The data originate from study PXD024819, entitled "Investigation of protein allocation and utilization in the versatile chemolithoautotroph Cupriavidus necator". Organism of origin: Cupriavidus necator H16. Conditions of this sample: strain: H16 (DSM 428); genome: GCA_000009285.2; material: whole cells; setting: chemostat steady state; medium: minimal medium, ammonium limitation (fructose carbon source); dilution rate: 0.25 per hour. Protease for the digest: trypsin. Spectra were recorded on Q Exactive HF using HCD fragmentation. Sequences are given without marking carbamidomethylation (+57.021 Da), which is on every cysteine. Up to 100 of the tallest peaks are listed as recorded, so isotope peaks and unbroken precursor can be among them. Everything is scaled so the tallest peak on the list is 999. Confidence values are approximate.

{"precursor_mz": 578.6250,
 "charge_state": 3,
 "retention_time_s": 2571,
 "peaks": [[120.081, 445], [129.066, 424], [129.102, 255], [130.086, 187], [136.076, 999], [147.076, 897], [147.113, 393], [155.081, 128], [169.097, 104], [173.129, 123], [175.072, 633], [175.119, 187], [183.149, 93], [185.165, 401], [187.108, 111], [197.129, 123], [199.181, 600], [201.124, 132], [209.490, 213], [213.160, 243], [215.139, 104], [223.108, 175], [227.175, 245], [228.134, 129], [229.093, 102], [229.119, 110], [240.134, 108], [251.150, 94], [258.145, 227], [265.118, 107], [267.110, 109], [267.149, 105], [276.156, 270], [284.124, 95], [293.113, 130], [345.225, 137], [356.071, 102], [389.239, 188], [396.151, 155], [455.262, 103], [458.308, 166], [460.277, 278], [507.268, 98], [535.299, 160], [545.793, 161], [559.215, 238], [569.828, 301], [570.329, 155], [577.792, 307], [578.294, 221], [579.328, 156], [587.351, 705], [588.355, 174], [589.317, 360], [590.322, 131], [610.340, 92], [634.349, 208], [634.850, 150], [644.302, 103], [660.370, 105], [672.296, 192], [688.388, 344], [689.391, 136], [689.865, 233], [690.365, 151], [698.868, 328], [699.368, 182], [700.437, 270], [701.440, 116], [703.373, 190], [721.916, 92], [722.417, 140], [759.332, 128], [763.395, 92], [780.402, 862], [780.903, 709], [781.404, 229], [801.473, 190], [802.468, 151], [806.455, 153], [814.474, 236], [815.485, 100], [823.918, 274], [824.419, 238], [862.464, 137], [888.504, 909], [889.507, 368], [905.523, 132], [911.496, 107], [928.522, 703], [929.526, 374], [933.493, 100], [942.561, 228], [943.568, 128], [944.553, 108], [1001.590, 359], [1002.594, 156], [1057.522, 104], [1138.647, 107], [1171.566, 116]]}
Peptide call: SSYEEHISLVEALEK
Est. probability: 99%
Competing matches: nothing close
Chemical formula: C76H120N18O28; Calculated mass: 1732.8519 Da; Precursor mass error: +0.7 ppm; Matched intensity: 56%; Cleavages seen: 14 of 14; Source protein: Transcriptional regulator (H16_B1722, Q0K0G7)
Assignments: 129.10 (y1-H2O) | 130.09 (y1-NH3) | 136.08 (immonium Y) | 147.08 (a2) | 147.11 (y1) | 173.13 (internal IS-CO) | 175.07 (b2) | 185.17 (internal LV-CO) | 201.12 (internal IS) | 213.16 (internal LV) | 229.12 (internal VE) | 251.15 (internal HI) | 258.15 (y2-H2O) | 265.12 (internal YE-CO) | 267.11 (internal EH) | 276.16 (y2) | 293.11 (internal YE) | 389.24 (y3) | 396.15 (internal EEH) | 460.28 (y4) | 559.22 (internal YEEH) | 569.83 (y10^2+) | 570.33 (y10^2+ isotope) | 589.32 (y5) | 590.32 (y5 isotope) | 634.35 (y11^2+) | 634.85 (y11^2+ isotope) | 688.39 (y6) | 689.39 (y6 isotope) | 689.87 (y12-H2O^2+) | 690.37 (y12-H2O^2+ isotope) | 698.87 (y12^2+) | 699.37 (y12^2+ isotope) | 780.40 (y13^2+) | 780.90 (y13^2+ isotope) | 781.40 (y13^2+ 2nd isotope) | 801.47 (y7) | 823.92 (y14^2+) | 824.42 (y14^2+ isotope) | 888.50 (y8) | 889.51 (y8 isotope) | 1001.59 (y9) | 1002.59 (y9 isotope) | 1138.65 (y10)